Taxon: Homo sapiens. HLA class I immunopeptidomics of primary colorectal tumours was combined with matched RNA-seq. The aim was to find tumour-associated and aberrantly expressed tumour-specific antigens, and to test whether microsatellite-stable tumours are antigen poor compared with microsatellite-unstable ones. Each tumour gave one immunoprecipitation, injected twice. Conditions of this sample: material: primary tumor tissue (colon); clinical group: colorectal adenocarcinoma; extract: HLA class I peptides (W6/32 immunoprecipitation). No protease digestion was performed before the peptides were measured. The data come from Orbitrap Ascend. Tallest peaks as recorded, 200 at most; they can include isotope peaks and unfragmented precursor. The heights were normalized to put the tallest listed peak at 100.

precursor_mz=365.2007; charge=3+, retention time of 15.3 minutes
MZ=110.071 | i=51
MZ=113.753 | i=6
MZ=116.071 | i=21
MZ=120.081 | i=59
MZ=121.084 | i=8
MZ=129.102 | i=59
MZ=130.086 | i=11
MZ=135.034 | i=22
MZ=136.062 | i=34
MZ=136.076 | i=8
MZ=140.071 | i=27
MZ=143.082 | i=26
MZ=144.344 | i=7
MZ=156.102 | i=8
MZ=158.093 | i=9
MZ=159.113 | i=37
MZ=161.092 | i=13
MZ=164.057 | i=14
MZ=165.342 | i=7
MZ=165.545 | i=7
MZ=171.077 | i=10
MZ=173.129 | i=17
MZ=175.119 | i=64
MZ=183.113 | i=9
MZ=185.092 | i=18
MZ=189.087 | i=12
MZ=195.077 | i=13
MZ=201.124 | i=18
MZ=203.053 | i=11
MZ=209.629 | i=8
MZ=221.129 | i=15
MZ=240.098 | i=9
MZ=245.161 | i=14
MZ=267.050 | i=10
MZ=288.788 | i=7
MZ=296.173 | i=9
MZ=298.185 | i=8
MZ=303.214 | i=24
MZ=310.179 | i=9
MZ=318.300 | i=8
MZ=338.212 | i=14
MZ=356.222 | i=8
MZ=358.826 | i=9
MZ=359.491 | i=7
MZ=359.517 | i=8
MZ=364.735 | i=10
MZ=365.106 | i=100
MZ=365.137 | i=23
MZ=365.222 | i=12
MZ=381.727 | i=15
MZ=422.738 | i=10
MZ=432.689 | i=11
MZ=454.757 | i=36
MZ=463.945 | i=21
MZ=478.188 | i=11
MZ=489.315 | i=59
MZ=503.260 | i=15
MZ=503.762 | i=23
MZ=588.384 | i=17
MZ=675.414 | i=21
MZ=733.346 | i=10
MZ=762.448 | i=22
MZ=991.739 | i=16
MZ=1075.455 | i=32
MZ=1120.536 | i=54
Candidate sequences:
- ETTSSVSVKR (prob. 0.99)
Error: +2.5 ppm | Bond coverage: 6 of 9 | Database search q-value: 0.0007 | Protein: BRCA1-A complex subunit RAP80 (UIMC1, Q96RL1) | Residues: 23-32 | Residues whose order the peaks leave open: E1-T3, S7-V8
Fragment assignments:
- y1-NH3, 158.093
- y1, 175.119
- y4²⁺, 245.161
- y2, 303.214
- y6²⁺, 338.212
- y7²⁺, 381.727
- y4, 489.315
- y5, 588.384
- y6, 675.414
- y7, 762.448